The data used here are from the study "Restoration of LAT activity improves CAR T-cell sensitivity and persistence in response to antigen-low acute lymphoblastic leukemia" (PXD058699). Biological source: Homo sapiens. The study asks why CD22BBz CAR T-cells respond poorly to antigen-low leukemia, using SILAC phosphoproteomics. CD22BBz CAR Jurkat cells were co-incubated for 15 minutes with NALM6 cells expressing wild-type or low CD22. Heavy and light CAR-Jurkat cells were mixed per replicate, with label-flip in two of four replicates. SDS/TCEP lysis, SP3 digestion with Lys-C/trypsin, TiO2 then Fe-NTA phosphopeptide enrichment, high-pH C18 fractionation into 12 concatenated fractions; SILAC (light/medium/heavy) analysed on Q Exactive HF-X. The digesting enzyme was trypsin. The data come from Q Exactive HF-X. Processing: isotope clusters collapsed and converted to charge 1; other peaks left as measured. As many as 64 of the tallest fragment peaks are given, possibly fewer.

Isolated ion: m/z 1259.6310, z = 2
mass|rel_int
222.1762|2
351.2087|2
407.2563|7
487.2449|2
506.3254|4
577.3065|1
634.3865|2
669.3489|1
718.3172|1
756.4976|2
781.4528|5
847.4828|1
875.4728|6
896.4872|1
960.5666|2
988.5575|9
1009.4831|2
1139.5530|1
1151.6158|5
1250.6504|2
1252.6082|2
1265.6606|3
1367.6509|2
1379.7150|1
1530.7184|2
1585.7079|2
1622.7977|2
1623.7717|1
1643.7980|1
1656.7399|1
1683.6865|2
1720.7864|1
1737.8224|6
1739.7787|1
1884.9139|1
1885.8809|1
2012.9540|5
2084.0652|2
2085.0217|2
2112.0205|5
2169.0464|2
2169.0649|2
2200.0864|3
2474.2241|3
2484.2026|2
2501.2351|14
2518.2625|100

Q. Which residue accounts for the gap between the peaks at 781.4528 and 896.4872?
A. They sit 115.0344 apart, and that matches aspartate (D) (residue mass 115.0269).

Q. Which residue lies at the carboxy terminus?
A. Residue: lysine (K).

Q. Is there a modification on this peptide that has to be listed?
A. Yes, the peptide carries a heavy SILAC label on R3 and a SILAC label on K22.

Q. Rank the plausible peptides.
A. TSR(+6)PENAIIYNNNEDFQVGQAK(+4)
Reliability: secure

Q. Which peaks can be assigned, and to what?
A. 2518.2625 (parent), 988.5575 (b(9)), 407.2563 (y(4)), 1737.8224 (b(15)), 875.4728 (b(8)), 781.4528 (y(7)), 2012.9540 (b(17)), 2112.0205 (b(18)), 1151.6158 (b(10)), 506.3254 (y(5)), 1265.6606 (b(11)), 1530.7184 (y(13)), 1367.6509 (y(12)), 2169.0464 (b(19)), 351.2087 (b(3)), 634.3865 (y(6)), 960.5666 (a(9)), 222.1762 (y(2)), 1250.6504 (parent-H2O²⁺), 1622.7977 (b(14)), 1884.9139 (b(16)), 896.4872 (y(8)), 847.4828 (a(8)), 1643.7980 (y(14)), 1139.5530 (y(10)), 577.3065 (b(5)), 1720.7864 (b(15)-NH3), 1379.7150 (b(12))

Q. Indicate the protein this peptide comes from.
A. Transketolase (TKT, P29401), residues 472 to 493.

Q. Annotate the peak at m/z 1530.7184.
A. m/z 1530.7184 = y(13); the last 13 residues (YNNNEDFQVGQAK), charge 1+.

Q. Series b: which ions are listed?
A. b3, b5, b8, b9, b10, b11, b12, b14, b15, b16, b17, b18 and b19.